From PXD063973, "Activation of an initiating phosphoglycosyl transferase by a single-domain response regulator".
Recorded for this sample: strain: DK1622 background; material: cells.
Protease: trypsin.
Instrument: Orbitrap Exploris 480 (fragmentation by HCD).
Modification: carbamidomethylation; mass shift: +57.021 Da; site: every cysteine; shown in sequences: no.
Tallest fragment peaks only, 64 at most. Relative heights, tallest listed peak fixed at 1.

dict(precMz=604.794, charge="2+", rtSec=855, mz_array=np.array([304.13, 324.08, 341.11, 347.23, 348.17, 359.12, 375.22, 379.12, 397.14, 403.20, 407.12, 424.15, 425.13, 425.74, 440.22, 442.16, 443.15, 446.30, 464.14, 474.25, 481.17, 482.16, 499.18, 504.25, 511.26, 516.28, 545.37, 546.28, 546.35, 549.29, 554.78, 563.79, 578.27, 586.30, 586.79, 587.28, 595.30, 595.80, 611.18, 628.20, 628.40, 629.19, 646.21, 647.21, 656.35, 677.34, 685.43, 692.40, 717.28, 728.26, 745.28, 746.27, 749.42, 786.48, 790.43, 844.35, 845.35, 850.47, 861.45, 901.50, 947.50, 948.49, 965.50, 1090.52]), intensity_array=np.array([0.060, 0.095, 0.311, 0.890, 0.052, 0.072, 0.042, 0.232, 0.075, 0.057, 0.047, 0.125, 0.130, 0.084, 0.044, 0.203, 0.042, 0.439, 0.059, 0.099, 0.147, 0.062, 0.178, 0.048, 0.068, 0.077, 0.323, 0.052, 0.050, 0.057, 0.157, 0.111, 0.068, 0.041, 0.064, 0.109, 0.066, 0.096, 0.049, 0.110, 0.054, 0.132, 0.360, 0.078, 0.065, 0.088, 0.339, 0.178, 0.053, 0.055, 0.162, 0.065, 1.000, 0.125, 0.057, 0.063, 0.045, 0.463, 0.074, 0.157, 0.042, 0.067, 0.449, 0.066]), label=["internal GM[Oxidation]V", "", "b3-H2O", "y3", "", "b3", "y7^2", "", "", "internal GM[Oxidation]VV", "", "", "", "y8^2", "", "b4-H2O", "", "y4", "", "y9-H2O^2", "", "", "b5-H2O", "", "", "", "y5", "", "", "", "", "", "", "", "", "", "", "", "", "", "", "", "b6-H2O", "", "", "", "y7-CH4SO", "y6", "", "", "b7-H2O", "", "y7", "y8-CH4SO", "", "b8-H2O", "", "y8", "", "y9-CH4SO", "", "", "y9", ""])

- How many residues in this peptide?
  It has 11 residues.

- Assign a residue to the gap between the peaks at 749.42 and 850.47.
  Observed 101.05, residue mass 101.05, matched to threonine (T).

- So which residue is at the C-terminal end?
  Lysine, written K.

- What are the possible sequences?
  ENDTGM[Oxidation]VVLSK
Assignment confidence: 99%
Lower-ranked matches: n/a

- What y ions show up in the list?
  y3, y4, y5, y6, y7, y8 and y9.

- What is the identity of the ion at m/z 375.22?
  m/z 375.22 is assigned as y7^2, that is, the last 7 residues (GMVVLSK), charge 2+.